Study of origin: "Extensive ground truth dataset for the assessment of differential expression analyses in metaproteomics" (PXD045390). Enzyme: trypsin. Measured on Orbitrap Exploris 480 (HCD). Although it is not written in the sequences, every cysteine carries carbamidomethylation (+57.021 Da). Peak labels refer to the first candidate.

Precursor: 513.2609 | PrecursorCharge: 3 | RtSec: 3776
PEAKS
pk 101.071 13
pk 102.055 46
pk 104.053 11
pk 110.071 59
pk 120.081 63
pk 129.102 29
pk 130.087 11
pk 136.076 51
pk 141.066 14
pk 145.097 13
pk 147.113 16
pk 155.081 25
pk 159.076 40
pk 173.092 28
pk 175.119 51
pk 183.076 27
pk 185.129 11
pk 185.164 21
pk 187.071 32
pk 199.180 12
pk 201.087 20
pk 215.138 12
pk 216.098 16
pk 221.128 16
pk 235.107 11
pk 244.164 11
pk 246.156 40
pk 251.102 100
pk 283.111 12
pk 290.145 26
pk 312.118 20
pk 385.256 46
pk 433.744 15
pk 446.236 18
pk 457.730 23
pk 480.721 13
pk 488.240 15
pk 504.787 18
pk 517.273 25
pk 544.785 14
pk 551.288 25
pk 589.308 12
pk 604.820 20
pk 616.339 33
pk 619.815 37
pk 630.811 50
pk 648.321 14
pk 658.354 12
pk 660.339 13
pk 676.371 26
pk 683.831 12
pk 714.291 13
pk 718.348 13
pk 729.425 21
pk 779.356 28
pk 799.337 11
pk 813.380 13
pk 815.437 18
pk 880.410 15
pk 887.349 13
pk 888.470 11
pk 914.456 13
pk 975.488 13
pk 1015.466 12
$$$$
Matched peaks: y1 +R = 175.119, y4 +AAE = 446.236, y5 +A = 517.273, y6 +V = 616.339, y7 +I = 729.425, y8^2 +H = 433.744, y10^2 +AA = 504.787, y12^2 +AE = 604.820, b2 +EA = 201.087, y13-18^2 = 660.339, b2-18 = 183.076, b3-18 = 312.118, a1 = 102.055, a2 = 173.092, imm(H) = 110.071
Interpretation: EAEAEAAHIVAAAER (99%)
Modified residues: none
Monoisotopic mass: 1536.7532 Da
Intensity explained: 28%
Cleavages seen: 9 of 14
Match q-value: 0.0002
Neutral mass: 1536.761 Da